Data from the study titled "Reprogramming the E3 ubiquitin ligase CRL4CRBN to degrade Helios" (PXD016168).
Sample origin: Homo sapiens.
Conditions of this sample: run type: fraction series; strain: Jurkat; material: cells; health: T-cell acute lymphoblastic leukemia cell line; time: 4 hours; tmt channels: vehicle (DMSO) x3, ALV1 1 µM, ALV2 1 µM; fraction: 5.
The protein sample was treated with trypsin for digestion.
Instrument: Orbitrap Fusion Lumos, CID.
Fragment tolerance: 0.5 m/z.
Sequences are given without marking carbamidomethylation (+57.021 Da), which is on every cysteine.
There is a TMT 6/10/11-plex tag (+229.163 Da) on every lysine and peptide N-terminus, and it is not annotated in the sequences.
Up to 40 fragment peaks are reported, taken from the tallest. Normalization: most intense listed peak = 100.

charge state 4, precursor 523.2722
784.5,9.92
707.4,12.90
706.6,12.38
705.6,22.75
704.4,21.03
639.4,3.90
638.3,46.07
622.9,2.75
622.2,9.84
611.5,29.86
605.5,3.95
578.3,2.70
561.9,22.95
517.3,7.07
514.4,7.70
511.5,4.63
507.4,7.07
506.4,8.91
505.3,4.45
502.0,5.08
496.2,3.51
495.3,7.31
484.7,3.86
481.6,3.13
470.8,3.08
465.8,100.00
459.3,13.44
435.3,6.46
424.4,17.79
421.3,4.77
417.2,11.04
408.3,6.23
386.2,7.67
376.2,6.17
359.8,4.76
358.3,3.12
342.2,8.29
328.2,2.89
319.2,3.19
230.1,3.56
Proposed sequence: GVHCWVCDESVRK - 99%
Chemical formula: C84[13C]8H146N24[15N]2O25S2
Mass error: -0.3 ppm
Intensity explained: 34%
Cleavages seen: 7 of 12
Protein match: DNA primase small subunit (PRIM1, P49642)
Residues: 164-176
Residues the ladder does not order: G1-V2, C7-D8, E9-R12
Identified fragments:
- 376.2: y1
- 424.4: y5++
- 561.9: y7++
- 611.5: y8++
- 704.4: y9++
- 784.5: y10++
- 386.2: b2
- 342.2: b4++
- 484.7: b6++
- 622.2: b8++
- 514.4: y2-H2O
- 505.3: b3-H2O
- 495.3: a3